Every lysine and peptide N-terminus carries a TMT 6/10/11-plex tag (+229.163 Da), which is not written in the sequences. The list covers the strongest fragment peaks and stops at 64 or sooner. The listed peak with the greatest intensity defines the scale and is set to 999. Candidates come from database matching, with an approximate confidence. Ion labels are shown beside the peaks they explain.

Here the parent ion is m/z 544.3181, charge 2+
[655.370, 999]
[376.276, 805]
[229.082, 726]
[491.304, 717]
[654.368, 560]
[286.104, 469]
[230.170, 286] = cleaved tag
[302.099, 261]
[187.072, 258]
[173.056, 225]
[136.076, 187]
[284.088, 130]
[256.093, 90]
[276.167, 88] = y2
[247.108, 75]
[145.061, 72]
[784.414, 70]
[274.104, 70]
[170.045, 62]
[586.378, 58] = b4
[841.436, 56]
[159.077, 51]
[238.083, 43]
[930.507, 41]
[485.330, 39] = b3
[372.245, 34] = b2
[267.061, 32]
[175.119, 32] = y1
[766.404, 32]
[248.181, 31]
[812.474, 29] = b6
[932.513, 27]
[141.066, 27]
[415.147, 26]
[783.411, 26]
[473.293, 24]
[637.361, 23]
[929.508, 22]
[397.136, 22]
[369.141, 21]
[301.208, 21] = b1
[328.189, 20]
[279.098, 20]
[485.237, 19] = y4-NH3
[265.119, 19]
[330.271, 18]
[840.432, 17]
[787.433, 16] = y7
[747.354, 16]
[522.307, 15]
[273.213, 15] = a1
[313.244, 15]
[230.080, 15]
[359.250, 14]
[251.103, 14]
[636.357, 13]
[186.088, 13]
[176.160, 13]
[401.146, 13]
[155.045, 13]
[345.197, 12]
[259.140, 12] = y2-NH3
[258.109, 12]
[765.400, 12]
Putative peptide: AAITPETR
Probability correct: 0.90
Also possible: none
Modifications: only the fixed ones | Molecular formula: C44[13C]4H83N12[15N]O15 | Monoisotopic mass: 1086.6236 Da | Share of listed intensity explained: 9% | Cleavages seen: 6 of 7 | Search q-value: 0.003 | Protein match: Uncharacterized protein CG5902 (CG5902, Q9VCF0) | Protein's organism: Drosophila melanogaster | Observed mass: 1086.622 Da

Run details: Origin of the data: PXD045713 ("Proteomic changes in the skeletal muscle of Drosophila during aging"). Sample organism: Drosophila melanogaster. The sample: run type: fraction series; strain: w1118; material: thorax (skeletal muscle), male; mixed conditions: age 1 week and 8 weeks; fraction: 12. Cleaved with trypsin. The instrument was Orbitrap Fusion, and the fragmentation method was HCD.